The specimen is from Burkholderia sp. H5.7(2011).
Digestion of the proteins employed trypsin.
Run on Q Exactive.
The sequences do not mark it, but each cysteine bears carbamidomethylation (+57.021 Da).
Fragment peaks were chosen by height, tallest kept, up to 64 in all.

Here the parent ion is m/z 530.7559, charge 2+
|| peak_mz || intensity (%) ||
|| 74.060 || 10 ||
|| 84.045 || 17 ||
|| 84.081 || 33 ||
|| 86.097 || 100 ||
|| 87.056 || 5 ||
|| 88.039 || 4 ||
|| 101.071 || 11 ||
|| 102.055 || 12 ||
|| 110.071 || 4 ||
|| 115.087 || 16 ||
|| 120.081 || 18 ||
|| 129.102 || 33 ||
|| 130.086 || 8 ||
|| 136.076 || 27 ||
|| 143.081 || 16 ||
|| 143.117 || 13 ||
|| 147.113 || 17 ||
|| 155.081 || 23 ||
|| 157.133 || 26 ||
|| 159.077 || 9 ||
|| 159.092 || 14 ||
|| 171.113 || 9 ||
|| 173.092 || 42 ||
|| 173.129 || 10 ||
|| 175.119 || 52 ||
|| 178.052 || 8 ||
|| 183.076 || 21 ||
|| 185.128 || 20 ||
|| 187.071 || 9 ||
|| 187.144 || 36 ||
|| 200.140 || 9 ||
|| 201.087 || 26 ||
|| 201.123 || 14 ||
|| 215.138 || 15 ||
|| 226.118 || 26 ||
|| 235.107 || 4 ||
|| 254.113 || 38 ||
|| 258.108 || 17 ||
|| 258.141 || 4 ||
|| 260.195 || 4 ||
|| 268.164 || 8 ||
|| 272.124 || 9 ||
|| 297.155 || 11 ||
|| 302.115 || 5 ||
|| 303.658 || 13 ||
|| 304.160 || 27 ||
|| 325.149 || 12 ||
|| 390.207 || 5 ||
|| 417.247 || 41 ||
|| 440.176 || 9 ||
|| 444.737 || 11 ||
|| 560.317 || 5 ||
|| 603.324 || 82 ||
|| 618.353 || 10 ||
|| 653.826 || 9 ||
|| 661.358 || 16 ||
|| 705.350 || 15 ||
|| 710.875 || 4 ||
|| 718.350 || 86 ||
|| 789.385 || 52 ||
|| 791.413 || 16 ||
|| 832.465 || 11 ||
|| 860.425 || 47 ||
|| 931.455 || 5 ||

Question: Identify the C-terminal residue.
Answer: R, that is, arginine.

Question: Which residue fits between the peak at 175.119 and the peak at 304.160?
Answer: The interval measures 129.041 and matches glutamate (E), residue mass 129.043.

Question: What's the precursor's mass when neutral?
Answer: From (m/z − 1.00728) × 2 we get 1059.497 Da.

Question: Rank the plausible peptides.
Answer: EAAADWIER (prob. 99%)

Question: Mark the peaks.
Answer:
m/z 84.05: imm E-H2O
m/z 86.10: imm L/I
m/z 88.04: imm D
m/z 102.06: a(1)
m/z 115.09: int. AA-CO
m/z 143.08: int. AA
m/z 159.08: int. AD-CO
m/z 159.09: imm W
m/z 173.09: a(2)
m/z 175.12: y(1)
m/z 183.08: b(2)-H2O
m/z 187.07: int. AD
m/z 201.09: b(2)
m/z 254.11: b(3)-H2O
m/z 258.11: int. AAD
m/z 272.12: b(3)
m/z 302.12: int. DW
m/z 304.16: y(2)
m/z 325.15: b(4)-H2O
m/z 417.25: y(3)
m/z 440.18: b(5)-H2O
m/z 603.32: y(4)
m/z 718.35: y(5)
m/z 789.39: y(6)
m/z 860.43: y(7)
m/z 931.46: y(8)

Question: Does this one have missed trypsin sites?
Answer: Zero missed sites.

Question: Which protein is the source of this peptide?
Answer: Antibiotic biosynthesis monooxygenase family protein (DM43_3363, A0AA89CH72, Burkholderia cepacia), residues 78 to 86 (other genes whose proteins hold it: 4).